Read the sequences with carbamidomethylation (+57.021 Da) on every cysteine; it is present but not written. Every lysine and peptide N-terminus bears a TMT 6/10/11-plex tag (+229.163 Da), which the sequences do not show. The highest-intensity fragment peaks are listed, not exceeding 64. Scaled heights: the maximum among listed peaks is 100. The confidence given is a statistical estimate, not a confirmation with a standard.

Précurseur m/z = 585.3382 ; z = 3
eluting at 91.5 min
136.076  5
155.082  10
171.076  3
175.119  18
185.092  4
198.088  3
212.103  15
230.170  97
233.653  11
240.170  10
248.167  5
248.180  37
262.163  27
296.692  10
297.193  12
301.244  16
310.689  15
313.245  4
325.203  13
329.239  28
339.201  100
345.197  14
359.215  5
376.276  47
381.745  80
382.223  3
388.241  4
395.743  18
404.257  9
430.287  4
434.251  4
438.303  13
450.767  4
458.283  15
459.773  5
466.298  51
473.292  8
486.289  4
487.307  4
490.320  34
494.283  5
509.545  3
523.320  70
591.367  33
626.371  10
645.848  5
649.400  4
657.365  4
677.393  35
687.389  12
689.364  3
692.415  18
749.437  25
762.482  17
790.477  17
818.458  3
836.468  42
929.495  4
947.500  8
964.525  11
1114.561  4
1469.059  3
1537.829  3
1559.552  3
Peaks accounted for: 155.08 [internal GP], 212.10 [internal GPG], 230.17 [cleaved tag], 233.65 [b2^2+], 262.16 [b3^2+], 301.24 [a1], 310.69 [b4^2+], 329.24 [b1], 339.20 [b5^2+], 376.28 [y1], 395.74 [b6^2+], 438.30 [a2], 450.77 [b7-H2O^2+], 459.77 [b7^2+], 466.30 [b2], 473.29 [y2-NH3], 490.32 [y2], 494.28 [b8-H2O^2+], 523.32 [b3], 591.37 [y3], 649.40 [a5], 677.39 [b5], 692.42 [y4], 749.44 [y5], 762.48 [a6], 790.48 [b6], 818.46 [y6-H2O], 836.47 [y6], 947.50 [y7-NH3], 964.53 [y7]
Plausible peptides:
* VHGPGIQSGTTNK (high, 99%)
Modifications: only the fixed ones; Formula: C70[13C]8H130N20[15N]2O23; Calculated mass: 1752.9888 Da; Share of listed intensity explained: 71%; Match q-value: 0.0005; From protein: Filamin-A (FLNA, P21333); Protein positions: 1360-1372; Organism: Homo sapiens; Neutral mass: 1752.993 Da; Residues the ladder does not order: none

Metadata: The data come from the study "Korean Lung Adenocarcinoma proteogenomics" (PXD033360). Biological source: Homo sapiens. Digested with trypsin. The fragmentation method was HCD, and the measurements were made on Q Exactive.